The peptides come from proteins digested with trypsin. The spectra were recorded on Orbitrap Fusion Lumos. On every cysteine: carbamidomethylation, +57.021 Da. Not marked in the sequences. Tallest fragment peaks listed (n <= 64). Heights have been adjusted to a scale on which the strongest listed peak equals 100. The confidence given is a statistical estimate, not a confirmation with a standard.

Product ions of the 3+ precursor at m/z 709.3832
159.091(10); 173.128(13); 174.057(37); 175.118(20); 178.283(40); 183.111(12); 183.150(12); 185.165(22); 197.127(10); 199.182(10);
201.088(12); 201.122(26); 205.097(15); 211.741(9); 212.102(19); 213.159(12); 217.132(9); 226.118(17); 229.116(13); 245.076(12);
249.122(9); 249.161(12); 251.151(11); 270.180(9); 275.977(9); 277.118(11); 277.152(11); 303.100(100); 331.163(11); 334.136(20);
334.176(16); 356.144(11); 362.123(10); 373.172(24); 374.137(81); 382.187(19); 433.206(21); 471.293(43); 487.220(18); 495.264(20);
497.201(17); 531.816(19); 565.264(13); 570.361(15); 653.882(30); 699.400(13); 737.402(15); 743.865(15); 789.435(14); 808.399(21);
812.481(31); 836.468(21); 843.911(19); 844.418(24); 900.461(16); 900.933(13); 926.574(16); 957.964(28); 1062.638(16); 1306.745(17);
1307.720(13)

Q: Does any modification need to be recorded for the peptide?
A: Yes, record acetylation on the N-terminus.

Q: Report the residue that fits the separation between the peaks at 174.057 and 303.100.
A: The residue mass of glutamate (E) is 129.043, which matches the gap of 129.043.

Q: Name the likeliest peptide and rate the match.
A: {"(ac)-MEALYGIPFHILEVPNLK": "99%"}

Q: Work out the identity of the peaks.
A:
174.057,b1
303.100,b2
334.176,int. LYG
374.137,b3
382.187,int. PFH
471.293,y4
487.220,b4
531.816,y9(2+)
570.361,y5
653.882,y11(2+)
699.400,y6
812.481,y7
1062.638,y9
1306.745,y11

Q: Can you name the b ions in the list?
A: b1, b2, b3 and b4.

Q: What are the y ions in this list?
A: y4, y5, y6, y7, y9 and y11.